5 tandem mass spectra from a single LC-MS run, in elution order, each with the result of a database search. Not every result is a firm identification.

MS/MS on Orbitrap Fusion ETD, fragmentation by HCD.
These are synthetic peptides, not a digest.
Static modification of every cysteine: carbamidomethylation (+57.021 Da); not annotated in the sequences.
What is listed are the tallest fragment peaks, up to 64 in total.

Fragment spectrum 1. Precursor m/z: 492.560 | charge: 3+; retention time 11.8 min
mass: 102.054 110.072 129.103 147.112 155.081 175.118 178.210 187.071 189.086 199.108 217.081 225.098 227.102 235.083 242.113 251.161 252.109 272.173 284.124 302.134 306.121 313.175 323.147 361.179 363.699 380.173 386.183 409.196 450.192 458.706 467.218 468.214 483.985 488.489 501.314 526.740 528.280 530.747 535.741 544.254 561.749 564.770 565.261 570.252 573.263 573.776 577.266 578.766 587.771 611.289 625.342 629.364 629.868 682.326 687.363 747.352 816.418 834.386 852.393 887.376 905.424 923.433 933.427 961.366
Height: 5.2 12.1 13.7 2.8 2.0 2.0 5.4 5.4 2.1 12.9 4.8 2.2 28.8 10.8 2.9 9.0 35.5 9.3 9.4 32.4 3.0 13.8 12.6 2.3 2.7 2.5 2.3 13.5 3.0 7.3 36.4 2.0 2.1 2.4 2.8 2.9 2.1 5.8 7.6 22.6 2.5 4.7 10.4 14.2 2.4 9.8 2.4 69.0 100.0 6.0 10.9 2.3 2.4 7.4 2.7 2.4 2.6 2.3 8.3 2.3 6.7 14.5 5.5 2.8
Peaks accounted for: y3 +PEG at 302.134, y12++ at 577.266, b2 +NH at 252.109, b3 +A at 323.147, b7++ at 361.179, b9 +PD at 933.427, b9++ at 467.218, b11++ +PG at 544.254, b12++ +S at 587.771, y2-H2O at 187.071, y3-H2O at 284.124, b2-NH3 at 235.083, b3-NH3 at 306.121, b9-NH3++ at 458.706, b11-NH3++ at 535.741, b12-H2O++ at 578.766, a9 at 905.424, internal-PG at 155.081, internal-PE-CO at 199.108, internal-PE at 227.102, internal-PGS at 242.113, internal-PGSPE at 468.214, Imm-E at 102.054, Imm-H at 110.072
Putative peptide: NHAGGQRPDPGSPEG
P(correct): 0.99
Could also be: -
Matched intensity: 67%; Order not shown by the fragments: N1-H2, G4-R7, P8-D9, P10-G11, P13-G15

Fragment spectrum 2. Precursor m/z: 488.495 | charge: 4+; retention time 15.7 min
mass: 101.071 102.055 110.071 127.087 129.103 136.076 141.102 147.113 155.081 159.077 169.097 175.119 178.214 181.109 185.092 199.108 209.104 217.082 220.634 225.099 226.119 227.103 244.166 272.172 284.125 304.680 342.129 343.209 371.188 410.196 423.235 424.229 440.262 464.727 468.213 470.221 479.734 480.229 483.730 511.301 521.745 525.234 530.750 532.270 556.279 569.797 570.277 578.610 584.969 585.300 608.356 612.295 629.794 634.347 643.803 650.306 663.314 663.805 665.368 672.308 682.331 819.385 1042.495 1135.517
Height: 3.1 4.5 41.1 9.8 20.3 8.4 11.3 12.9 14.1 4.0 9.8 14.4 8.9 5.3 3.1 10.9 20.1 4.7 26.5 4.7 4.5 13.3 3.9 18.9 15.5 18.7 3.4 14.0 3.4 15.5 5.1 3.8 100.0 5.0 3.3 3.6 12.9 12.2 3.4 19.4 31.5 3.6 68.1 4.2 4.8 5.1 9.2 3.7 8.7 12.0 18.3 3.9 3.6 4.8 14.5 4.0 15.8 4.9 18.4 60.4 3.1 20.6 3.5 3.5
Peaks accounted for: y1 +R at 175.119, y3 +PA at 343.209, y4 +P at 440.262, y4++ at 220.634, y5 +A at 511.301, y6 +P at 608.356, y6++ at 304.680, y7 +G at 665.368, b2 +HA at 209.104, b8 at 819.385, b8++ at 410.196, b11++ +PGS at 530.750, b13++ +PE at 643.803, b14++ +G at 672.308, y4-NH3 at 423.235, b11-H2O++ at 521.745, a2 at 181.109, internal-PG-CO at 127.087, internal-PA-CO at 141.102, internal-PG at 155.081, internal-PA at 169.097, internal-SP at 185.092, internal-PE-CO at 199.108, internal-GPA at 226.119, internal-PE at 227.103, internal-PEG at 284.125, internal-PGSPE at 468.213, internal-PGSPEG at 525.234, Imm-Q at 101.071, Imm-E at 102.055, Imm-H at 110.071
Putative peptide: HAGGQRPDPGSPEGPAPPAR
P(correct): 0.90
Could also be: -
Matched intensity: 73%; Order not shown by the fragments: H1-A2, G3-D8, P9-S11, P12-E13, P18-A19

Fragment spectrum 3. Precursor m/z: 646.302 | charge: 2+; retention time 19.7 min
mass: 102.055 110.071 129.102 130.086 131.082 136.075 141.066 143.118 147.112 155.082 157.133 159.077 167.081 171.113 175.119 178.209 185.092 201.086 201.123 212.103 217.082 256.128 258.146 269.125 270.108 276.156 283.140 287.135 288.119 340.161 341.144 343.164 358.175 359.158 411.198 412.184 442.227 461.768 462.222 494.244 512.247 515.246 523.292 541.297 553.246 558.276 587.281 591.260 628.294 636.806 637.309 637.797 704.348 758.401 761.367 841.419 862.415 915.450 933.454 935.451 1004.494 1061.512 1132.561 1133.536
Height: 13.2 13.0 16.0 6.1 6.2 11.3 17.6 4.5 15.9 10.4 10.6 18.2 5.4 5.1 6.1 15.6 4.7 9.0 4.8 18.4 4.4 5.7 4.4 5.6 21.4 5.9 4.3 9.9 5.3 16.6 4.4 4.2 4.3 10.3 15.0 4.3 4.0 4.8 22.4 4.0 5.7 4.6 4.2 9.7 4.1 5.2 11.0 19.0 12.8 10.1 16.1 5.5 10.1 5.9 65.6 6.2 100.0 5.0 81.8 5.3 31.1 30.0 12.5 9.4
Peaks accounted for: y1 +K at 147.112, y2 +E at 276.156, y4 +GE at 462.222, y5 +E at 591.260, y6 +L at 704.348, y7 +G at 761.367, y8 +T at 862.415, y9 +A at 933.454, y10 +A at 1004.494, y11 +E at 1133.536, b2 +GT at 159.077, b3 +E at 288.119, b4 +A at 359.158, y1-H2O at 129.102, y1-NH3 at 130.086, y2-H2O at 258.146, y9-H2O at 915.450, y10-NH3++ at 494.244, b2-H2O at 141.066, b3-H2O at 270.108, b4-H2O at 341.144, b5-H2O at 412.184, a2 at 131.082, precursor-H2O++ at 637.309, precursor-NH3++ at 637.797, internal-GL-CO at 143.118, internal-GL at 171.113, internal-EA at 201.086, Imm-E at 102.055
Putative peptide: GTEAATGLEGEEK
P(correct): 0.99
Could also be: -
Matched intensity: 64%; Order not shown by the fragments: G1-T2, G10-E11

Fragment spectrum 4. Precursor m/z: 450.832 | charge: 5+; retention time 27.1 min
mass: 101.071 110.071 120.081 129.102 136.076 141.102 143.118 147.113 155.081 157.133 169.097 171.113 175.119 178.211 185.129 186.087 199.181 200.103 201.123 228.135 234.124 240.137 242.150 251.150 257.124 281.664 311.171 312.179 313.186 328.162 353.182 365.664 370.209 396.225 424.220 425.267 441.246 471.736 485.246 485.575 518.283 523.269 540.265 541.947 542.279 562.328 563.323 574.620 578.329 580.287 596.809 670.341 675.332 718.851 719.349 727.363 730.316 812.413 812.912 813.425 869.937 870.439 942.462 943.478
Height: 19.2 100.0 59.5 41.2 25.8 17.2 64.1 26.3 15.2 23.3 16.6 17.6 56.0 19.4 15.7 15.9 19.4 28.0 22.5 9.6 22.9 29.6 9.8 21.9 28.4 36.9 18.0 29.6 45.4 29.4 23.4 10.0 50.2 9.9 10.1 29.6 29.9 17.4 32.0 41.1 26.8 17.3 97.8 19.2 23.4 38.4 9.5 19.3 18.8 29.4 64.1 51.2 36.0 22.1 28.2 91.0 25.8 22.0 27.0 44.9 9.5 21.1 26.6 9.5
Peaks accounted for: y1 +R at 175.119, y2 +H at 312.179, y3 +I at 425.267, y4 +H at 562.328, y4++ at 281.664, y6 +NH at 813.425, y7 +E at 942.462, y7++ at 471.736, y8++ +H at 540.265, y9++ +L at 596.809, y10++ +F at 670.341, y11++ +N at 727.363, y11+++ at 485.246, y13++ +GI at 812.413, y13+++ at 541.947, y14++ +N(+0.98) at 869.937, y14+++ at 580.287, b2 +IA at 185.129, b3 +Q at 313.186, b4 +G at 370.209, b5 +A at 441.246, y11-NH3++ at 718.851, b4-NH3 at 353.182, b5-NH3 at 424.220, a2 at 157.133, internal-GI-CO at 143.118, internal-GI at 171.113, internal-QG at 186.087, internal-AQ at 200.103, internal-IN at 228.135, internal-LH at 251.150, internal-AQG at 257.124, internal-AQGA at 328.162, Imm-Q at 101.071, Imm-H at 110.071, Imm-F at 120.081, y11+++ M+1 at 485.575, y13+++ M+1 at 542.279, y4 M+1 at 563.323, y11-NH3++ M+1 at 719.349, y13++ M+1 at 812.912, y7 M+1 at 943.478
Putative peptide: IAQGAAN(+0.98)GINFLHENHHIHR
P(correct): 0.95
Could also be: -
Matched intensity: 76%; Order not shown by the fragments: I1-A2, G8-I9, N15-H16

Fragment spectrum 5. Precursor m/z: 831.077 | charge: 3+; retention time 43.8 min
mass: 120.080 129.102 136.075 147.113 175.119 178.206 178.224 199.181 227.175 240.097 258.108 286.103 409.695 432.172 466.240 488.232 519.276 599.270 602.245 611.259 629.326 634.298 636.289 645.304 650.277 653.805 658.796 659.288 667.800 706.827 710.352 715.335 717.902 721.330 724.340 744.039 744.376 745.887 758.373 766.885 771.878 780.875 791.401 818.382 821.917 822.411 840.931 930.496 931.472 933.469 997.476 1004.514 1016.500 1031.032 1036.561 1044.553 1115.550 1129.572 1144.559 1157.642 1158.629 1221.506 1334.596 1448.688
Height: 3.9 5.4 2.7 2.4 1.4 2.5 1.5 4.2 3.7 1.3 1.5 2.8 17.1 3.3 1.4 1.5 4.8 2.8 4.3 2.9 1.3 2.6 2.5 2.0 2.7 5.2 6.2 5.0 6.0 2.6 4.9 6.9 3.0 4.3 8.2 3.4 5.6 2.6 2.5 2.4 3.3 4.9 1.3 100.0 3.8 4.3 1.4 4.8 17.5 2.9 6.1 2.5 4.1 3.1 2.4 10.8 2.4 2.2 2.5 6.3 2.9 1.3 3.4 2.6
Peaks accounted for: y1 +R at 175.119, y4 +LAC at 519.276, y5 +D at 634.298, y6 +S at 721.330, y7 +P at 818.382, y7++ at 409.695, y8 +I at 931.472, y8++ at 466.240, y9 +L at 1044.553, y10 +I at 1157.642, b4 at 432.172, b11 at 1221.506, b11++ at 611.259, b12 +I at 1334.596, b12++ at 667.800, b13++ +I at 724.340, b14++ +L at 780.875, b3-H2O at 286.103, b11-H2O++ at 602.245, b12-H2O++ at 658.796, b12-NH3++ at 659.288, b13-H2O++ at 715.335, b14-H2O++ at 771.878, internal-II-CO at 199.181, internal-II at 227.175, internal-EQ-H2O at 240.097, internal-EQ at 258.108, y10 M+1 at 1158.629
Putative peptide: SSEQN(+0.98)GMEQKTIILIPSDLACR
P(correct): 0.80
Could also be: SSEQNGMEQ(+0.98)KTIILIPSDLACR, probability 0.10
The peaks do not settle the modification site.